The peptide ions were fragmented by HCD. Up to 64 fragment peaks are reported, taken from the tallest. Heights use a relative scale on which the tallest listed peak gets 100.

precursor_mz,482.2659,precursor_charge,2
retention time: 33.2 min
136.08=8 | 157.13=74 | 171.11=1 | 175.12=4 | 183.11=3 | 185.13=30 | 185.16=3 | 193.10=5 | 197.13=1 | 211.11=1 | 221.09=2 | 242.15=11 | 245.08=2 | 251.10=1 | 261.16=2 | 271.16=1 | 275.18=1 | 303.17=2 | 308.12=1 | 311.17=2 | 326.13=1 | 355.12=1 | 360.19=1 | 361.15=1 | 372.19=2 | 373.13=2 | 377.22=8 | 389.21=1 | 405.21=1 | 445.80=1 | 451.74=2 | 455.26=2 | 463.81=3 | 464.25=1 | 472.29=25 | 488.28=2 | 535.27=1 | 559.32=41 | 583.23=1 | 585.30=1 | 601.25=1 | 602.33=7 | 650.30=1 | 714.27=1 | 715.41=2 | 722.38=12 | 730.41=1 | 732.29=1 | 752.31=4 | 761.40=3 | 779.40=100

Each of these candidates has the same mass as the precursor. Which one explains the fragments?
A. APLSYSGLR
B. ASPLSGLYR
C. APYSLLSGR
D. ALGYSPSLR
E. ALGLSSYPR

ALGYSPSLR, option D. Matched b and y ions by option: 1 for A, 1 for B, 1 for C, 8 for D and 5 for E.

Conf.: 99%
Peaks accounted for: imm(Y) 136.08, a_2 157.13, internal-LG 171.11, y_1 175.12, b_2 185.13, internal-GY-CO 193.10, internal-GY 221.09, b_3 242.15, internal-YS 251.10, y_5-H2O^2 271.16, internal-GYS 308.12, a_4 377.22, b_4 405.21, y_4-NH3 455.26, y_4 472.29, y_5 559.32, y_6 722.38, y_7-H2O 761.40, y_7 779.40